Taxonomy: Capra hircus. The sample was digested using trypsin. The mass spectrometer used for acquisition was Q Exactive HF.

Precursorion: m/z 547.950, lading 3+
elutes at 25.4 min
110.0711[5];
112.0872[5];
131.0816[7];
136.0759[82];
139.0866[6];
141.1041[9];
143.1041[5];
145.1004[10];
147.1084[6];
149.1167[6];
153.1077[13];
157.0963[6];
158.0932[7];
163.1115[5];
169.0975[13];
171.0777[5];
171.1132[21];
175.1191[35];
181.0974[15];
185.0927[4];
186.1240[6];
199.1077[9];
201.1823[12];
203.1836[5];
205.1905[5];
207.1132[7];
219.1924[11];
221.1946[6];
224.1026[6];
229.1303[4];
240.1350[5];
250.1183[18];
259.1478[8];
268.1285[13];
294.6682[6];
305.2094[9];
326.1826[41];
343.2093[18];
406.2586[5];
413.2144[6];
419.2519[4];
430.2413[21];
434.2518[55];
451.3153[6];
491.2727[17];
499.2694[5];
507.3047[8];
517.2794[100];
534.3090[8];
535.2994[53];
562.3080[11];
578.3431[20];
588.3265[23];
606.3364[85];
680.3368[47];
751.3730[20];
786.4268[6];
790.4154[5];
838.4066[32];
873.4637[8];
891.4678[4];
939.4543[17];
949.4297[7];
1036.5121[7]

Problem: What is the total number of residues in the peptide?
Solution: A total of 13 residues.

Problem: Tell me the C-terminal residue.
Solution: Arginine, R.

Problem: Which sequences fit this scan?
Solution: {"[+304.2054]-ETAPTSAYSSPAR": "99%"}

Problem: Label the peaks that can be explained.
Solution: 112.0872: imm(R-NH3) | 136.0759: imm(Y) | 141.1041: int. AP-CO | 157.0963: int. SP-CO | 158.0932: y1-NH3 | 169.0975: int. AP | 171.1132: int. PT-CO | 175.1191: y1 | 181.0974: int. PT-H2O | 185.0927: int. SP | 199.1077: int. PT | 207.1132: y4-NH3^2+ | 229.1303: y2-NH3 | 326.1826: y3-NH3 | 343.2093: y3 | 406.2586: a1 | 413.2144: y4-NH3 | 430.2413: y4 | 434.2518: b1 | 507.3047: a2 | 535.2994: b2 | 578.3431: a3 | 588.3265: b3-H2O | 606.3364: b3 | 680.3368: y6 | 751.3730: y7 | 786.4268: b5-H2O | 838.4066: y8 | 873.4637: b6-H2O | 891.4678: b6 | 939.4543: y9 | 1036.5121: y10

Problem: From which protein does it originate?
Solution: Heat shock 70 kDa protein 12A (HSPA12A, A0A452DNU9), residues 31 to 43; it is shared, with other genes numbering 1.

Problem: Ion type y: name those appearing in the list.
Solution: y1, y3, y4, y6, y7, y8, y9 and y10.

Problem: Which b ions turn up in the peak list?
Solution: b1, b2, b3 and b6.

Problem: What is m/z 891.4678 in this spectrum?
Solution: The ion observed at m/z 891.4678 is b6. It represents the first 6 residues (ETAPTS), charge 1+.